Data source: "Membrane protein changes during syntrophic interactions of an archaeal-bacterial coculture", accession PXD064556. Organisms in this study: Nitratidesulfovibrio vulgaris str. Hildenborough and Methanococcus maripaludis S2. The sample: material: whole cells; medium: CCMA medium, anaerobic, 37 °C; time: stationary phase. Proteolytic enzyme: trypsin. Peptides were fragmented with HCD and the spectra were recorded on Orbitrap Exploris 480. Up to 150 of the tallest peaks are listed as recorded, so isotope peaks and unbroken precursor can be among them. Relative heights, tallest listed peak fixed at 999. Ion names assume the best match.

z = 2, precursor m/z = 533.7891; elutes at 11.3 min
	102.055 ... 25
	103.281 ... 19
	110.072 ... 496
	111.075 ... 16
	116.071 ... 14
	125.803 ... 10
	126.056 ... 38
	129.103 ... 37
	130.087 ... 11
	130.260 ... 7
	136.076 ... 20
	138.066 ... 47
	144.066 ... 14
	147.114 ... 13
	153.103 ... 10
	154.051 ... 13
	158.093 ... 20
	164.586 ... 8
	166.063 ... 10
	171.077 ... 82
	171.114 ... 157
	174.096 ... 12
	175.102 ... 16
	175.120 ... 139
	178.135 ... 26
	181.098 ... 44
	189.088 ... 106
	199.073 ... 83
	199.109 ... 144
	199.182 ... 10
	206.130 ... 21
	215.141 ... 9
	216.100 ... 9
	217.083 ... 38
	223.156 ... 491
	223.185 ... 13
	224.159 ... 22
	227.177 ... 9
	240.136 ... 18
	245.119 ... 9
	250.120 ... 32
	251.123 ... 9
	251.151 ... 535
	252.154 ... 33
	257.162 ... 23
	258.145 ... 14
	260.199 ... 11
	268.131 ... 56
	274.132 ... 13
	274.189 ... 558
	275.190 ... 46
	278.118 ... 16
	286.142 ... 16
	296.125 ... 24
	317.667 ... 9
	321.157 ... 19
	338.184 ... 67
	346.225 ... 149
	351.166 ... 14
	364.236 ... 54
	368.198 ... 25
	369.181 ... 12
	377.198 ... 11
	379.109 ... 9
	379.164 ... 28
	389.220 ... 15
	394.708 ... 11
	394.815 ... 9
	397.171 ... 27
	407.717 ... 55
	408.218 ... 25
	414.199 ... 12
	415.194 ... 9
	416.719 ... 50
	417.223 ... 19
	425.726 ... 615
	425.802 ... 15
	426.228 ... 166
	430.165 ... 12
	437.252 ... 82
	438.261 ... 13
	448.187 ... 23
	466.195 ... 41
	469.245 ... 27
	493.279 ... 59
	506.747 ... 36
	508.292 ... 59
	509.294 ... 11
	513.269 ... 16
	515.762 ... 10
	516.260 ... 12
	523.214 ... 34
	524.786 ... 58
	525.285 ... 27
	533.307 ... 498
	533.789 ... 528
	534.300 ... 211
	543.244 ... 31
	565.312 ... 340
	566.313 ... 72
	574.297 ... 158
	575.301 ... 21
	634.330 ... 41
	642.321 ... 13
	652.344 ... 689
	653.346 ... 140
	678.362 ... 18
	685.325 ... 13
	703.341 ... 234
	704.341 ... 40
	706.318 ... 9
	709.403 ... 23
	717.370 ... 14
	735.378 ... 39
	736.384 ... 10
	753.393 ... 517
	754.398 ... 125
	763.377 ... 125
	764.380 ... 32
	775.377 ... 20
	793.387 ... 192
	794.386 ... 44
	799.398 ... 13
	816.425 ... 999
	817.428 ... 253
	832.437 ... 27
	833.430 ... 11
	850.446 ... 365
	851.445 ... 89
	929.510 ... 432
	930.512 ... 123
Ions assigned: 175.120 y1; 274.189 y2; 389.220 y3; 574.297 y5; 703.341 y6; 816.425 y7; 929.510 y8; 251.151 b2; 364.236 b3; 493.279 b4; 678.362 b6; 793.387 b7; 158.093 y1-NH3; 257.162 y2-NH3; 685.325 y6-H2O; 799.398 y7-NH3; 346.225 b3-H2O; 775.377 b7-H2O; 223.156 a2; 524.786 p-H2O(2+); 533.789 p(2+); 199.182 internal LL-CO; 227.177 internal LL; 102.055 imm E; 110.072 imm H; 111.075 imm H M+1; 224.159 a2 M+1; 252.154 b2 M+1; 275.190 y2 M+1; 525.285 p-H2O(2+) M+1; 575.301 y5 M+1; 704.341 y6 M+1; 794.386 b7 M+1; 817.428 y7 M+1; 930.512 y8 M+1
Match: HLLEGQDVR - 0.99
Modified residues: none | Formula: C45H75N15O15 | Calculated monoisotopic mass: 1065.5567 Da | Intensity explained: 48% | Species: Nitratidesulfovibrio vulgaris | Residues whose order the peaks leave open: G5-Q6
Apparently also in the isolation window: ESPTSGAVYR/2 at m/z 533.77, with 217.083 b2; 338.184 y2; 437.252 y3; 508.292 y4; 565.312 y5; 652.344 y6; 753.393 y7; 850.446 y8